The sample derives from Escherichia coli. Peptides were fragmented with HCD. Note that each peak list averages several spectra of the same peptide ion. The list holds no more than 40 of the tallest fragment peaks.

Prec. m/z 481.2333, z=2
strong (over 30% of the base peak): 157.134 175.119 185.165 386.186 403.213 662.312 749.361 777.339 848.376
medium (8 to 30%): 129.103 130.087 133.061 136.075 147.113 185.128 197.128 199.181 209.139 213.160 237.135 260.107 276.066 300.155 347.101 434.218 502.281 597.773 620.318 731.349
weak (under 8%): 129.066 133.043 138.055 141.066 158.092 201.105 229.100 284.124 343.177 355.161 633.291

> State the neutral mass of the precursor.
960.452 Da, obtained as 2 × (m/z − 1.00728).

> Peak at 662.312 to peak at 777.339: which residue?
A gap of 115.027 fits aspartate (D), residue mass 115.027.

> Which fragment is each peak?
C(cam) immonium 133.043 | a(2) 157.134 | y(1)-17 158.092 | y(1) 175.119 | b(2) 185.128 | int(VP) 197.128 | int(PM-28) 201.105 | int(PM) 229.100 | int(C[Carbamidomethyl]V) 260.107 | int(DC[Carbamidomethyl]) 276.066 | b(3) 300.155 | int(ADC[Carbamidomethyl]) 347.101 | y(3)-17 386.186 | y(3) 403.213 | y(4) 502.281 | y(5) 662.312 | y(6) 777.339 | y(7) 848.376

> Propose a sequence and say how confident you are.
1) IADC[Carbamidomethyl]VPMR - confident, 99%

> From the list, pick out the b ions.
b2 and b3.